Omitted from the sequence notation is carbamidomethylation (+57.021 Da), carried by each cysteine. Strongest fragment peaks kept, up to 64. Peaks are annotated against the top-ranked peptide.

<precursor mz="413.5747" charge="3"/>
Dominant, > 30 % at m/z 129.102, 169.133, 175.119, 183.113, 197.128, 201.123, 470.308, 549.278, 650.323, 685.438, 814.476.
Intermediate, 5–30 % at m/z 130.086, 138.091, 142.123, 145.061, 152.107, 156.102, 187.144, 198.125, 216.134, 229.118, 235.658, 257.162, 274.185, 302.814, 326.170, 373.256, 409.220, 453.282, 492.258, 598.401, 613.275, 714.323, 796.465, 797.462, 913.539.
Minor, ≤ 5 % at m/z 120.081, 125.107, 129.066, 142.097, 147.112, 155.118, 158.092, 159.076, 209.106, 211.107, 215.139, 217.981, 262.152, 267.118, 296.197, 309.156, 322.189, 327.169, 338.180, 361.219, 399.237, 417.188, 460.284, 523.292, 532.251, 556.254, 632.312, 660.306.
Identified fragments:
158.092 y1-NH3
169.133 internal VP-CO
175.119 y1
197.128 internal VP
198.125 internal SK-H2O
201.123 a2
211.107 b2-H2O
216.134 internal SK
229.118 b2
235.658 y4++
257.162 y2-NH3
274.185 y2
296.197 internal VPV
326.170 b3
373.256 y3
453.282 y4-NH3
470.308 y4
598.401 y5
685.438 y6
796.465 y7-H2O
814.476 y7
913.539 y8
Suggested sequence: EVPVESKPVVR
Confidence: 99%
Alternative assignments: n/a
Formula: C55H95N15O17; Calculated monoisotopic mass: 1237.7030 Da; Precursor error: -0.6 ppm; Matched intensity: 57%; Bond coverage: 9 of 10; Observed mass: 1237.702 Da; Residues whose order the peaks leave open: E1-V2

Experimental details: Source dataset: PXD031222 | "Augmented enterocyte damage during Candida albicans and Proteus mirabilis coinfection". Species in the dataset: Candida albicans and Proteus mirabilis HI4320. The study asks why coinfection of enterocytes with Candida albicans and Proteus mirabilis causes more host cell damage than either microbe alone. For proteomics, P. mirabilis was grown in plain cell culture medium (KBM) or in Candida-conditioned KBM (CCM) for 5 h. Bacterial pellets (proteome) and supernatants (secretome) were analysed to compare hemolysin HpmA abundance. Sample details: strain: HI4320; medium: KBM cell culture medium; treatment: none (unconditioned medium); time: 5 h. Enzyme: trypsin. Spectra were acquired on Q Exactive HF.